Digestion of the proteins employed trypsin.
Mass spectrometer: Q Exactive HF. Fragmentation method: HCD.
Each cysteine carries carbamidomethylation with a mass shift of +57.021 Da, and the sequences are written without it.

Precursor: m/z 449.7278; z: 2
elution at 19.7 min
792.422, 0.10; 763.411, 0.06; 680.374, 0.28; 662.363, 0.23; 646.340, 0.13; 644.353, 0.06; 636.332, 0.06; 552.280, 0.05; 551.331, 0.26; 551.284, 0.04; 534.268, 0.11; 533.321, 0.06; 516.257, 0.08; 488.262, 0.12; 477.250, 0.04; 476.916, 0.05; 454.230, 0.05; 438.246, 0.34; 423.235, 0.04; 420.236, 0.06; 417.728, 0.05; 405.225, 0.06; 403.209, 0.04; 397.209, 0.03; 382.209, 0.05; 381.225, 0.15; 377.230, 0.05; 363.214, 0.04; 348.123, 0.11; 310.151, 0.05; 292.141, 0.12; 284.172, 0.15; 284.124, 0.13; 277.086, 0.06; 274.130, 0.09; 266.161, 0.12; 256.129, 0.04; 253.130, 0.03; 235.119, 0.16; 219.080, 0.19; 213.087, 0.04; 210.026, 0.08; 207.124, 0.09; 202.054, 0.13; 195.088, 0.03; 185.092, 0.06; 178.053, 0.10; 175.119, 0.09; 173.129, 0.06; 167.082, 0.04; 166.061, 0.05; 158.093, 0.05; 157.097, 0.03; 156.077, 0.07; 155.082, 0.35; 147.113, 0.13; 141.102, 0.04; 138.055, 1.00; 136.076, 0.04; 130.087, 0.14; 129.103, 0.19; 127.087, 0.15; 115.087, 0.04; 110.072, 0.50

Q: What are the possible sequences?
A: AM(ox)ELGPHK (99%)

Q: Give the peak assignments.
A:
m/z 110.072: imm H
m/z 129.103: y1-H2O
m/z 130.087: y1-NH3
m/z 147.113: y1
m/z 155.082: b2-CH4SO
m/z 219.080: b2
m/z 266.161: y2-H2O
m/z 284.124: b3-CH4SO
m/z 284.172: y2
m/z 292.141: int(GPH)
m/z 348.123: b3
m/z 363.214: y3-H2O
m/z 381.225: y3
m/z 397.209: b4-CH4SO
m/z 405.225: int(LGPH)
m/z 417.728: parent-CH4SO++
m/z 420.236: y4-H2O
m/z 438.246: y4
m/z 454.230: b5-CH4SO
m/z 551.284: b6-CH4SO
m/z 551.331: y5
m/z 662.363: y6-H2O
m/z 680.374: y6
m/z 763.411: y7-CH4SO